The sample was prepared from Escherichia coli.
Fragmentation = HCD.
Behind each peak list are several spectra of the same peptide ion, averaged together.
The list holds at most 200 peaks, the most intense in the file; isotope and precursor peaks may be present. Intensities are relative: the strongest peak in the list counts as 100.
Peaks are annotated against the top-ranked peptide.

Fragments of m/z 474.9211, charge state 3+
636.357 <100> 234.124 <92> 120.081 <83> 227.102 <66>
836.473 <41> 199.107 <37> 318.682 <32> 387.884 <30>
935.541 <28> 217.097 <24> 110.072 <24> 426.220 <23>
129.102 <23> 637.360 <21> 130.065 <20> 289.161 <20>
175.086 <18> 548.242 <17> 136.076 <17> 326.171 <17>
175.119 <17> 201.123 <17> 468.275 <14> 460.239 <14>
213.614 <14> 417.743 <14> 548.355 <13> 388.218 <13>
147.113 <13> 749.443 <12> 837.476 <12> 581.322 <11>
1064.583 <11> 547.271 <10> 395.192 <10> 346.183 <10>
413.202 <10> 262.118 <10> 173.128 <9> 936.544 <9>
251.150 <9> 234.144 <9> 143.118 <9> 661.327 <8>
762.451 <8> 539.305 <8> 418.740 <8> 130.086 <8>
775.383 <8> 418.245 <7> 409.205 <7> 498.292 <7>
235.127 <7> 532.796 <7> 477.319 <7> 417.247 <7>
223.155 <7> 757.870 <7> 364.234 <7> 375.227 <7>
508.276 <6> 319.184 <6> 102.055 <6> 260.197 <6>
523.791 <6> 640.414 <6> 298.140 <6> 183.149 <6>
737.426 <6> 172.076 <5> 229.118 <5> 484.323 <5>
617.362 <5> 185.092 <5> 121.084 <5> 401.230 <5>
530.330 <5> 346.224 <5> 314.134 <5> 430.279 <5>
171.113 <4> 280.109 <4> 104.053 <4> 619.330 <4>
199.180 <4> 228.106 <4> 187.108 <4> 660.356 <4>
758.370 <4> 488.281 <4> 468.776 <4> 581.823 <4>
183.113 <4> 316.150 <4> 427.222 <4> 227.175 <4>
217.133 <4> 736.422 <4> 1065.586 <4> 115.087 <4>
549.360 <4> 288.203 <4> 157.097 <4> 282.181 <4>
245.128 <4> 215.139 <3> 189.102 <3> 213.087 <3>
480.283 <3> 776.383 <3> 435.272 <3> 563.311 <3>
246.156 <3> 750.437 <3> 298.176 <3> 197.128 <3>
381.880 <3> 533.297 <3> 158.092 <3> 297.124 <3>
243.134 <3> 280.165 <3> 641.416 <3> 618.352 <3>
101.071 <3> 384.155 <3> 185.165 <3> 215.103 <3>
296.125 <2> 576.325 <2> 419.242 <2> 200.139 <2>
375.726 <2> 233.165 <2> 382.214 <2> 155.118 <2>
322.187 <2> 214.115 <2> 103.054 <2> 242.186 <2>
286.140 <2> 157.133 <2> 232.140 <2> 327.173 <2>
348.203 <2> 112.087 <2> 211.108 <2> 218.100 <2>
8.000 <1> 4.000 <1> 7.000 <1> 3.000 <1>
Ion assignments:
y1 +R	175.119
y2 +G	232.140
y3 +G	289.161
y4 +H	426.220
y4 2+	213.614
y5 +L	539.305
y6 +P	636.357
y6 2+	318.682
y7 +L	749.443
y7 2+	375.227
y8 +S	836.473
y8 2+	418.740
y9 +V	935.541
y9 2+	468.275
y10 +E	1064.583
y10 2+	532.796
y11 2+ +P	581.322
y11 3+	387.884
b2 +NF	262.118
y1-NH3	158.092
y6-NH3	619.330
y10-H2O 2+	523.791
a2	234.124
internal-SL-CO	173.128
internal-SL-H2O	183.113
internal-VS	187.108
internal-PE-CO	199.107
internal-SL	201.123
internal-EV-H2O	211.108
internal-FP-CO	217.133
internal-LH-CO	223.155
internal-PE	227.102
internal-EV	229.118
internal-FP	245.128
internal-LH	251.150
internal-SLP-H2O	280.165
internal-EVS-H2O	298.140
internal-SLP	298.176
internal-EVS	316.150
internal-PEV	326.171
internal-PLH	348.203
internal-PEVS	413.202
E immonium	102.055
H immonium	110.072
R-NH3 immonium	112.087
F immonium	120.081
F immonium 13C	121.084
y4 2+ 13C	214.115
internal-PE 13C	228.106
a2 13C	235.127
y6 2+ 13C	319.184
internal-PEV 13C	327.173
y7 2+ 13C	375.726
y11 3+ 13C	388.218
y8 2+ 13C	419.242
y4 13C	427.222
y9 2+ 13C	468.776
y10 2+ 13C	533.297
y11 2+ 13C	581.823
y6 13C	637.360
y7 13C	750.437
y8 13C	837.476
y9 13C	936.544
y10 13C	1065.586
Best hit: NFPEVSLPLHGGR [99%]
Modifications: none
Molecular formula: C64H99N19O18
Theoretical neutral mass: 1421.7415 Da
Matched intensity: 65%
Bond coverage: 11 of 12
Protein's organism: Escherichia coli